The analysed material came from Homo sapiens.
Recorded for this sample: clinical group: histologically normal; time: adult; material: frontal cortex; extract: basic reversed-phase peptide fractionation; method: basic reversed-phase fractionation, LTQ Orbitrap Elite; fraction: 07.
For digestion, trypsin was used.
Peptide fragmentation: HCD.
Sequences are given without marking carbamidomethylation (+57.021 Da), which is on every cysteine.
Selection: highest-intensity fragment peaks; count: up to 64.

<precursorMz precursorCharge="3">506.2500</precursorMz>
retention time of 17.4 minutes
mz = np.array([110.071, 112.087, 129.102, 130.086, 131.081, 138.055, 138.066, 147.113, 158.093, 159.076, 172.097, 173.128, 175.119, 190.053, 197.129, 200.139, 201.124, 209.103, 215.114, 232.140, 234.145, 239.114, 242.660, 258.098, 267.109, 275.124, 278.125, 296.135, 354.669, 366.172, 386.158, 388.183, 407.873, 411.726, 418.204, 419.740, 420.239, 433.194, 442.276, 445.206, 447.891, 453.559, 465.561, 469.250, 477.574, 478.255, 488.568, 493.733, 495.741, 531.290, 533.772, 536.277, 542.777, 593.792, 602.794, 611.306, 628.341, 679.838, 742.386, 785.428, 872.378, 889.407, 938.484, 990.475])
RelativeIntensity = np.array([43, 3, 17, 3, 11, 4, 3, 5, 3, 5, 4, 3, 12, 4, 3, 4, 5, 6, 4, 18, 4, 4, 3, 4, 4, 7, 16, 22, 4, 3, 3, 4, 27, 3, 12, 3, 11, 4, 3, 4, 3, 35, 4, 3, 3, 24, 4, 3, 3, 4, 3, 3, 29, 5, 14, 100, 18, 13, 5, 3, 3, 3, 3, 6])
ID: SAHHEGRNPLGEGR [near certain, 99%]
Elemental formula: C61H97N25O21
Monoisotopic mass: 1515.7291 Da
Precursor error: -0.6 ppm
Intensity explained: 78%
Protein match: Protein cordon-bleu (COBL, O75128)
Identified fragments:
* 110.071 = imm H
* 112.087 = imm R-NH3
* 131.081 = a2
* 158.093 = y1-NH3
* 159.076 = b2
* 175.119 = y1
* 209.103 = internal-AH
* 215.114 = y2-NH3
* 232.140 = y2
* 239.114 = internal-HE-CO
* 267.109 = internal-HE
* 275.124 = internal-HH
* 278.125 = b3-H2O
* 296.135 = b3
* 388.183 = b7++
* 407.873 = y11+++
* 418.204 = y4
* 433.194 = b4
* 445.206 = b8++
* 453.559 = y12+++
* 469.250 = y9-H2O++
* 478.255 = y9++
* 493.733 = b9++
* 531.290 = y5
* 533.772 = y10-H2O++
* 542.777 = y10++
* 602.794 = y11-NH3++
* 611.306 = y11++
* 628.341 = y6
* 679.838 = y12++
* 742.386 = y7
* 872.378 = b8-NH3
* 889.407 = b8
* 938.484 = y9-NH3